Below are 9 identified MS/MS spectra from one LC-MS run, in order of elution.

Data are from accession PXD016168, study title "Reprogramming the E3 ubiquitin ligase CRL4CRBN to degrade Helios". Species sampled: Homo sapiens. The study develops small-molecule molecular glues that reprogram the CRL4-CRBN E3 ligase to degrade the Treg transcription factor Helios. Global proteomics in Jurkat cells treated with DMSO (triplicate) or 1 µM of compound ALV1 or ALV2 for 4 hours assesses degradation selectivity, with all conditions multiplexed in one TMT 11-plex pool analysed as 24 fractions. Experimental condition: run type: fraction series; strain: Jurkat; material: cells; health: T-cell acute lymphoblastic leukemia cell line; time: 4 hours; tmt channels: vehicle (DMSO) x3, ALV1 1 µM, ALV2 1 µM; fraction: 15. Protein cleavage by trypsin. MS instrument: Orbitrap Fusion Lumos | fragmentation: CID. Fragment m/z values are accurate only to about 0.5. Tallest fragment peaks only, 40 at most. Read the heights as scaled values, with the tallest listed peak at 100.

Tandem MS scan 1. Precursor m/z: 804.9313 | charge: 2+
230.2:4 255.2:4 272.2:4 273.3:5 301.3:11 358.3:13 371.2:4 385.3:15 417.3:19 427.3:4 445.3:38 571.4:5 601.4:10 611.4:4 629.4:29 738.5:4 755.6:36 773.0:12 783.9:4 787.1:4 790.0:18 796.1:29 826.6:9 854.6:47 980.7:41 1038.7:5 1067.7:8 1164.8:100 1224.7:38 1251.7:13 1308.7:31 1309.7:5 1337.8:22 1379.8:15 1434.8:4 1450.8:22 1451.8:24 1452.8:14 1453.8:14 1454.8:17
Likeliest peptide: (+229.16)-AGSPSPQPSGELPR
Reliability: confident
Could also be: none in contention
Modified residues: a TMT 6/10/11-plex tag on the N-terminus | Molecular formula: C66[13C]4H114N19[15N]O23 | Error: +0.6 ppm | Matched intensity: 78% | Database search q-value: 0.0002 | From protein: Rho GTPase-activating protein 45 (ARHGAP45, Q92619)
Peak identities:
y2	272.2
y3	385.3
y5	571.4
y7	755.6
y9	980.7
y10	1067.7
y11	1164.8
y12	1251.7
y13	1308.7
b1	301.3
b2	358.3
b3	445.3
b5	629.4
b7	854.6
b9	1038.7
b11	1224.7
b12	1337.8
b13	1434.8
y2-NH3	255.2
y7-NH3	738.5
b3-H2O	427.3
b5-H2O	611.4
a1	273.3
a3	417.3
a5	601.4
a7	826.6
p-H2O++	796.1

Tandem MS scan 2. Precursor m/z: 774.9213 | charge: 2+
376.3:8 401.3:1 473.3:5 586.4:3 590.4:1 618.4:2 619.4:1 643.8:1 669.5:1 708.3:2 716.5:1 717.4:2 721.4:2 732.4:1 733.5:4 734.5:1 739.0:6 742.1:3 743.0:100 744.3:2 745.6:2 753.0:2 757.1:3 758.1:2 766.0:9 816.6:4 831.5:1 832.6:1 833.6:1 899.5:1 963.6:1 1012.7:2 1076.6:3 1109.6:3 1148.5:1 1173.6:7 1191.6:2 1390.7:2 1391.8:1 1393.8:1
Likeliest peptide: (+229.16)-QDIM(+15.99)PEVDK(+229.16)
Reliability: confident
Could also be: none in contention
Modified residues: a TMT 6/10/11-plex tag on the N-terminus, oxidation on M4 and a TMT 6/10/11-plex tag on K9 | Molecular formula: C61[13C]8H115N13[15N]2O22S | Error: +0.6 ppm | Matched intensity: 16% | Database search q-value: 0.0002 | From protein: Nuclear receptor coactivator 7 (NCOA7, Q8NI08)
Peak identities:
y1	376.3
y3	590.4
y5	816.6
y7	1076.6
b3	586.4
b4	733.5
p-H2O++	766.0
b4 isotope	734.5

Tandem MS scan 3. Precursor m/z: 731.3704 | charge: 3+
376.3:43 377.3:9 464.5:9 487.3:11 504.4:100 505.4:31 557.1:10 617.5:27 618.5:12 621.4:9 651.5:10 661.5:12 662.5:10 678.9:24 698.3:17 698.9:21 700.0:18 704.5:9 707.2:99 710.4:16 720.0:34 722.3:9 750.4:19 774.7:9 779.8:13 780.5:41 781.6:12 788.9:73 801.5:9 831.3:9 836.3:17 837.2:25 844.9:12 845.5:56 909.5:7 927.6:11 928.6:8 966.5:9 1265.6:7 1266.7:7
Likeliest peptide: (+229.16)-EYVESENGQM(+15.99)YIQK(+229.16)
Reliability: confident
Could also be: none in contention
Modified residues: a TMT 6/10/11-plex tag on the N-terminus, oxidation on M10 and a TMT 6/10/11-plex tag on K14 | Molecular formula: C90[13C]8H152N20[15N]2O32S | Error: +1.0 ppm | Matched intensity: 54% | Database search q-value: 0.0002 | From protein: Protein kinase C theta type (PRKCQ, Q04759)
Peak identities:
y1	376.3
y2	504.4
y3	617.5
y4	780.5
y5	927.6
y5++	464.5
y7++	557.1
y10++	722.3
b3	621.4
b4	750.4
b6	966.5
b9	1265.6
b10++	707.2
b12++	844.9
y2-NH3	487.3
y1 isotope	377.3
y2 isotope	505.4
y3 isotope	618.5
y4 isotope	781.6

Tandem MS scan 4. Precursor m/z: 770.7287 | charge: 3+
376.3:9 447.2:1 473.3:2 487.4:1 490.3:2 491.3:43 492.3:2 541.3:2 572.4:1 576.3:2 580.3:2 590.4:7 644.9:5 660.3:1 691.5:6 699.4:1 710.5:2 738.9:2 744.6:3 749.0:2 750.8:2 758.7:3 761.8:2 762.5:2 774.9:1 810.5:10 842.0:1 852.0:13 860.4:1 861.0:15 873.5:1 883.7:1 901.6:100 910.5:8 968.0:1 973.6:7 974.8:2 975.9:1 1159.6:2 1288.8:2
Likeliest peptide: (+229.16)-TTDGQQIWEMEATVDK(+229.16)
Reliability: confident
Could also be: none in contention
Modified residues: a TMT 6/10/11-plex tag on the N-terminus and a TMT 6/10/11-plex tag on K16 | Molecular formula: C94[13C]8H162N22[15N]2O34S | Error: +1.2 ppm | Matched intensity: 87% | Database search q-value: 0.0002 | From protein: Nuclear factor of activated T-cells, cytoplasmic 2 (NFATC2, Q13469)
Peak identities:
y1	376.3
y2	491.3
y3	590.4
y4	691.5
b7	973.6
b8	1159.6
b8++	580.3
b9	1288.8
b9++	644.9
b10++	710.5
b12++	810.5
b13++	861.0
b14++	910.5
y2-H2O	473.3
y5-H2O	744.6
b13-H2O++	852.0
b14-H2O++	901.6
y2 isotope	492.3

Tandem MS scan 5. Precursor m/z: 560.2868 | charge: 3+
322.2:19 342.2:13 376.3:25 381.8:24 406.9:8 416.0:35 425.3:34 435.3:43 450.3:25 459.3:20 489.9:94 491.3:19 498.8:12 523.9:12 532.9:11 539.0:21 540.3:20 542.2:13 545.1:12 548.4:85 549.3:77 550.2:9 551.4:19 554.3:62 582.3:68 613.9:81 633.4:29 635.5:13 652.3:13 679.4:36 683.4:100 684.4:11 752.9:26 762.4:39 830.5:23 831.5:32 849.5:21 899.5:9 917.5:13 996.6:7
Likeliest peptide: (+229.16)-NFAAESFTFLM(+15.99)R
Reliability: confident
Could also be: none in contention
Modified residues: a TMT 6/10/11-plex tag on the N-terminus and oxidation on M11 | Molecular formula: C74[13C]4H116N17[15N]O21S | Error: -0.1 ppm | Matched intensity: 76% | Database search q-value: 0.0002 | From protein: Small subunit processome component 20 homolog (UTP20, O75691)
Peak identities:
y2	322.2
y3	435.3
y4	582.3
y5	683.4
y5++	342.2
y6	830.5
y6++	416.0
y7	917.5
y7++	459.3
y8++	523.9
b2	491.3
b4	633.4
b5	762.4
b5++	381.8
b6	849.5
b6++	425.3
b7	996.6
b7++	498.8
b10++	679.4
b11++	752.9
y6-H2O++	406.9
y7-H2O	899.5
y7-H2O++	450.3
b6-H2O	831.5
b7-H2O++	489.9
b8-H2O++	540.3
b9-H2O++	613.9
p-H2O+++	554.3
y5 isotope	684.4

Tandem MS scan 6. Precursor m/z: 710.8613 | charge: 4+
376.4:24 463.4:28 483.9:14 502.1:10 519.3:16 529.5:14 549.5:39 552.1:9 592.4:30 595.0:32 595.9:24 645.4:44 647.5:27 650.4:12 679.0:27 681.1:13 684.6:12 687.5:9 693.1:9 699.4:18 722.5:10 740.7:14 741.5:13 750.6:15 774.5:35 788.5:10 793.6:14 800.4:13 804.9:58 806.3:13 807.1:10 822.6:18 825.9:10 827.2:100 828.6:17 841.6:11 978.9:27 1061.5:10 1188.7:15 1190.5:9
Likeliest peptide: (+229.16)-DVPSSLSC(+57.02)LPASGSMC(+57.02)GSLIESK(+229.16)
Reliability: probable
Could also be: none in contention
Modified residues: a TMT 6/10/11-plex tag on the N-terminus, carbamidomethylation on C8, carbamidomethylation on C16 and a TMT 6/10/11-plex tag on K23 | Molecular formula: C113[13C]8H204N28[15N]2O41S3 | Error: -0.4 ppm | Matched intensity: 37% | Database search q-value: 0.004 | From protein: Zinc finger FYVE domain-containing protein 16 (ZFYVE16, Q7Z3T8)
Peak identities:
y1	376.4
y2	463.4
y3	592.4
y11++	699.4
y14++	827.2
b6	828.6
b9	1188.7
b9++	595.0
b11++	679.0
b12++	722.5
y4-H2O or a5	687.5

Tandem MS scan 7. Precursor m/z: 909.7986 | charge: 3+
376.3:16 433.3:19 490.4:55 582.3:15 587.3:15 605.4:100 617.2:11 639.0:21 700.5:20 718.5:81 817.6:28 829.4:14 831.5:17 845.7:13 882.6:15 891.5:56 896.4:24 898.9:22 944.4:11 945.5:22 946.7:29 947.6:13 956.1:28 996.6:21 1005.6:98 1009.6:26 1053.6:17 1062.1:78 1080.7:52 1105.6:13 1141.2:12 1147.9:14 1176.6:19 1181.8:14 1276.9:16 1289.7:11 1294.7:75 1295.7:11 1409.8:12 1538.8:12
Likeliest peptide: (+229.16)-QDYLM(+15.99)LATLDENEEVIDGGK(+229.16)
Reliability: confident
Could also be: none in contention
Modified residues: a TMT 6/10/11-plex tag on the N-terminus, oxidation on M5 and a TMT 6/10/11-plex tag on K20 | Molecular formula: C112[13C]8H193N25[15N]2O42S | Error: +0.5 ppm | Matched intensity: 81% | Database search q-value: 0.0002 | From protein: CCAAT/enhancer-binding protein zeta (CEBPZ, Q03701)
Peak identities:
y1	376.3
y2	433.3
y3	490.4
y4	605.4
y5	718.5
y6	817.6
y7	946.7
b5	896.4
b6	1009.6
b7	1080.7
b8	1181.8
b9	1294.7
b10	1409.8
b11	1538.8
b13++	891.5
b14++	956.1
b15++	1005.6
b16++	1062.1
b18++	1147.9
b19++	1176.6
y4-H2O	587.3
y5-H2O	700.5
b13-H2O++	882.6
b15-H2O++	996.6
y7 isotope	947.6
b9 isotope	1295.7

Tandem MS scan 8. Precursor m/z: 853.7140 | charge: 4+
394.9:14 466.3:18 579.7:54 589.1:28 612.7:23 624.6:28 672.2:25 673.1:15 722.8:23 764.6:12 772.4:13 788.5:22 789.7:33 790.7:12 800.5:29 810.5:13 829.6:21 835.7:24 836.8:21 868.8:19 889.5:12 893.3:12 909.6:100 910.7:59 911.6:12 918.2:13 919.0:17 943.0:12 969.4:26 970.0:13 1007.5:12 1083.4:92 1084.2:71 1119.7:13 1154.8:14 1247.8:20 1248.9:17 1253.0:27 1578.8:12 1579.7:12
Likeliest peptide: (+229.16)-LQEPLVPVAAPMPQSGPQPNLETPPQPPPR
Reliability: probable
Could also be: none in contention
Modified residues: a TMT 6/10/11-plex tag on the N-terminus | Molecular formula: C151[13C]4H248N39[15N]O44S | Error: +1.3 ppm | Matched intensity: 47% | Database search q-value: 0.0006 | From protein: Synaptojanin-1 (SYNJ1, O43426)
Peak identities:
y4	466.3
y7	788.5
y7++	394.9
y8	889.5
y12++	672.2
y18++	969.4
y20++	1083.4
b5	810.5
b6	909.6
b9++	589.1
b10	1247.8
b10++	624.6
b6 isotope	910.7
b10 isotope	1248.9

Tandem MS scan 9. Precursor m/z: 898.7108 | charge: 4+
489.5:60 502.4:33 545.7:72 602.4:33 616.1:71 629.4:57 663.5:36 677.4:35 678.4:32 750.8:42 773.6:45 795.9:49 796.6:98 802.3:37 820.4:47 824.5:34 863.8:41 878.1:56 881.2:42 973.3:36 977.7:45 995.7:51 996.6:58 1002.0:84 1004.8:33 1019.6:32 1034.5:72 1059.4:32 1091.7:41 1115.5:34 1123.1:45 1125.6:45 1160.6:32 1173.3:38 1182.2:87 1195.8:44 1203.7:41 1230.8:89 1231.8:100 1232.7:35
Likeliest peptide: (+229.16)-AISC(+57.02)MGQIIC(+57.02)NLGDNLGSDLPNTLQIFLER
Reliability: probable
Could also be: none in contention
Modified residues: a TMT 6/10/11-plex tag on the N-terminus, carbamidomethylation on C4 and carbamidomethylation on C10 | Molecular formula: C151[13C]4H256N41[15N]O49S3 | Error: +1.2 ppm | Matched intensity: 18% | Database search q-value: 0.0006 | From protein: Cullin-associated NEDD8-dissociated protein 1 (CAND1, Q86VP6)
Peak identities:
y5	677.4
y8	1019.6
y10	1230.8
y17++	973.3
y18++	1002.0
b9	1203.7
b16++	995.7